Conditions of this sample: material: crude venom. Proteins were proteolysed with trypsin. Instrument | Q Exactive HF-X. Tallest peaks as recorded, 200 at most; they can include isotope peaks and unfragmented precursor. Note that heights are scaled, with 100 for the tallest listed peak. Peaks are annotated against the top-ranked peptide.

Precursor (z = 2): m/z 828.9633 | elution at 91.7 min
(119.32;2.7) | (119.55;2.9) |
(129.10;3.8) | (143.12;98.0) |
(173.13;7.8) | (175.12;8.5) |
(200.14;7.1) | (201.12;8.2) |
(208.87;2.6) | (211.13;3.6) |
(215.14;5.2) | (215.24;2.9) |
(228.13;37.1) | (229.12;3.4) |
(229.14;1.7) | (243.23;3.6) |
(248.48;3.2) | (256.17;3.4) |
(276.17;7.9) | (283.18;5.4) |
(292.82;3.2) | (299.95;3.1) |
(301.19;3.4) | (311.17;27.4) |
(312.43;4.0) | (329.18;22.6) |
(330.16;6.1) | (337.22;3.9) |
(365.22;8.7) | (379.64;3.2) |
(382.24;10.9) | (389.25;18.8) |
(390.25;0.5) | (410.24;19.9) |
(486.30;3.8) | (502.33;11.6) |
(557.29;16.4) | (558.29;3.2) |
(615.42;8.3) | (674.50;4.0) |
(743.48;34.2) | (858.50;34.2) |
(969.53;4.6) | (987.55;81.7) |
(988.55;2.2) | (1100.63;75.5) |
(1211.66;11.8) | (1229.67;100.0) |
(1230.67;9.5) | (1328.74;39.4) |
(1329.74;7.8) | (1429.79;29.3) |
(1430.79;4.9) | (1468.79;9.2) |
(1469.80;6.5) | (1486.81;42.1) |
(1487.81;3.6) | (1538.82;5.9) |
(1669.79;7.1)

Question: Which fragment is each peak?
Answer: 175.12 y1, 276.17 y2, 389.25 y3, 502.33 y4, 615.42 y5, 743.48 y6, 858.50 y7, 987.55 y8, 1100.63 y9, 1229.67 y10, 1328.74 y11, 1429.79 y12, 1486.81 y13, 228.13 b2, 329.18 b3, 557.29 b5, 969.53 y8-H2O, 1211.66 y10-H2O, 1468.79 y13-H2O, 311.17 b3-H2O, 410.24 b4-H2O, 143.12 a1, 200.14 a2, 301.19 a3, 173.13 internal-TV-CO, 201.12 internal-TV, 215.14 internal-IT, 229.12 internal-VE, 330.16 internal-TVE, 229.14 b2+i, 390.25 y3+i, 558.29 b5+i, 988.55 y8+i, 1230.67 y10+i, 1329.74 y11+i, 1430.79 y12+i, 1487.81 y13+i

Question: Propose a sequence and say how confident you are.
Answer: [Carbamidomethyl]-LGTVEIEDQIIITR
Chance of being right: 0.85

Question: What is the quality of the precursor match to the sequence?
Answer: m/z (calc) = 828.9620; error = +1.6 ppm.

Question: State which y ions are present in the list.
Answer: y1, y2, y3, y4, y5, y6, y7, y8, y9, y10, y11, y12 and y13.

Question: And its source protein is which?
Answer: Venom dipeptidyl peptidase 4 (B2D0J4), residues 606 to 619 (not unique: other genes encoding it, 2).